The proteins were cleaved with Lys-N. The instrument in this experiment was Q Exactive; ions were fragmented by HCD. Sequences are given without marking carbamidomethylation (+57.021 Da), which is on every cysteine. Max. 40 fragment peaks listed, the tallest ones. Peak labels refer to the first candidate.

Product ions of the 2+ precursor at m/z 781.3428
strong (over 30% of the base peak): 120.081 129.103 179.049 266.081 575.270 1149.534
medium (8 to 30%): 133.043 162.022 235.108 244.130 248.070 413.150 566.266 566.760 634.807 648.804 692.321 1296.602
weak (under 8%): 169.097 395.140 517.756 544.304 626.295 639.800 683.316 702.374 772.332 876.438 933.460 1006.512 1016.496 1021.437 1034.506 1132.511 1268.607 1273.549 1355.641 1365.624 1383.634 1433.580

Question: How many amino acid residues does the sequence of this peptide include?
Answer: 14 residues long.

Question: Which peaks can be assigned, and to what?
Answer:
imm F: 120.081
imm C(cam): 133.043
y1+: 179.049
internal-FS: 235.108
y2-H2O+: 248.070
y2+: 266.081
y3-H2O+: 395.140
y3+: 413.150
b10++: 517.756
b4+: 544.304
b11-H2O++: 566.266
b11-NH3++: 566.760
b11++: 575.270
b12-H2O++: 639.800
b12++: 648.804
b13-H2O++: 683.316
b13++: 692.321
b6+: 702.374
p-H2O++: 772.332
b8+: 876.438
b9+: 933.460
a10+: 1006.512
b10-H2O+: 1016.496
b10+: 1034.506
b11-NH3+: 1132.511
b11+: 1149.534
a12+: 1268.607
y12+: 1273.549
b12+: 1296.602
a13+: 1355.641
b13-H2O+: 1365.624
b13+: 1383.634
y13+: 1433.580

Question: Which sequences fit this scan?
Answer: KCVRASSSGTDFSC
Confidence in the match: 0.99

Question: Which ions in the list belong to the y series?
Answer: y1, y2, y3, y12 and y13.

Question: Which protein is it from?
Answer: VWFA domain-containing protein (A0A1I8J3N9), residues 1670 to 1683; number of other genes with the same peptide: 3.

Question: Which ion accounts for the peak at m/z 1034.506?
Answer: The ion b10+ accounts for m/z 1034.506: the first 10 residues (KCVRASSSGT), charge 1+.

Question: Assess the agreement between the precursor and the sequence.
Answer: Computed m/z 781.3403, giving +3.2 ppm error.